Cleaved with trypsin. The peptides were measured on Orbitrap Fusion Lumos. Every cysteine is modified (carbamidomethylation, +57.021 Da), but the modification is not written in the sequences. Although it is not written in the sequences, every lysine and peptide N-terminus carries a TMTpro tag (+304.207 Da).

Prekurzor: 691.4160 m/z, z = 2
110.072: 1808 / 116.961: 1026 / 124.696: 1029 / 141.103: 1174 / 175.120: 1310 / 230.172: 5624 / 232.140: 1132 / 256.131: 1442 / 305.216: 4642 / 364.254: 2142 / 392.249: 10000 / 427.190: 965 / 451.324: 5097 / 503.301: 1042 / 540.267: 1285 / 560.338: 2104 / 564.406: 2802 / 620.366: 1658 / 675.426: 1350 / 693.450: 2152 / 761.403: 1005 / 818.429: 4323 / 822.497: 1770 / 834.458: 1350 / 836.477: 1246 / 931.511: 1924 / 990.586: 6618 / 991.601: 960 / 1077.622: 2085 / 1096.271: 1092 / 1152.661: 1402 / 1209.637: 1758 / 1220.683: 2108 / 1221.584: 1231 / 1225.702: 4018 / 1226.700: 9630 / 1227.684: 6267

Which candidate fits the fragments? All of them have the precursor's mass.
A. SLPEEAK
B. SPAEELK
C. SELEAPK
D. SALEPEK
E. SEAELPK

B
Matched fragment ions of the b and y series: 4 for A, 9 for B, 5 for C, 4 for D and 5 for E.

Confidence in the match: 95%
Peak assignments:
y1: 451.324
y2: 564.406
y3: 693.450
y4: 822.497
y6: 990.586
b1: 392.249
b3: 560.338
b5: 818.429
b6: 931.511
a1: 364.254
int PAEEL: 540.267
whole tag: 305.216